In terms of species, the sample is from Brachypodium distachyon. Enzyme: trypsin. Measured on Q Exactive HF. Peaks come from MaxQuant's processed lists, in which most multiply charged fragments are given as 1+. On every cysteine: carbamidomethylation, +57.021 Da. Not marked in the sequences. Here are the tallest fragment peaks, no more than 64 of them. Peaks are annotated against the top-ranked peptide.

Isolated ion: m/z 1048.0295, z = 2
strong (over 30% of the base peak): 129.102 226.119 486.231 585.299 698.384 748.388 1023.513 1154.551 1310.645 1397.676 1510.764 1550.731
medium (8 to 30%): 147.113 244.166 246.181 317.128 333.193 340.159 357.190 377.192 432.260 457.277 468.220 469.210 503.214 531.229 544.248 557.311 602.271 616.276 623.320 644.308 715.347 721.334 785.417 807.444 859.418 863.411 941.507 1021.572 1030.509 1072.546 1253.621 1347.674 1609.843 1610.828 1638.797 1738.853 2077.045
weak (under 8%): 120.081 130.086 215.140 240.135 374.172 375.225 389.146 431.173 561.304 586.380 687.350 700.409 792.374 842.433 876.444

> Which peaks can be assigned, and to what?
120.08: imm F; 129.10: y1-H2O+; 130.09: y1-NH3+; 147.11: y1+; 226.12: internal QP; 246.18: y2+; 340.16: b4-NH3+; 357.19: b4+; 374.17: internal PFE; 375.23: y3+; 468.22: b5-H2O+; 486.23: b5+; 503.21: internal PFEE; 585.30: b6+; 698.38: b7+; 748.39: y6+; 785.42: b8+; 842.43: b9+; 859.42: y7-NH3+; 876.44: y7+; 941.51: b10+; 1023.51: y8+; 1072.55: b11+; 1154.55: y9+; 1253.62: y10+; 1310.65: y11+; 1347.67: b13+; 1397.68: y12+; 1510.76: y13+; 1609.84: y14+

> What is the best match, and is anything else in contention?
GGNKEVLSGVMFQPFEEVK (0.99)

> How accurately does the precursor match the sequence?
Taking 1048.0301 as the calculated m/z, the error equals -0.5 ppm.

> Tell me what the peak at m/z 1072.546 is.
The peak at m/z 1072.546 comes from b11+, that is, the first 11 residues (GGNKEVLSGVM), charge 1+.

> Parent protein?
Ferritin (LOC100837024, I1IV67), residues 43 to 61.

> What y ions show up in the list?
y1, y2, y3, y6, y7, y8, y9, y10, y11, y12, y13 and y14.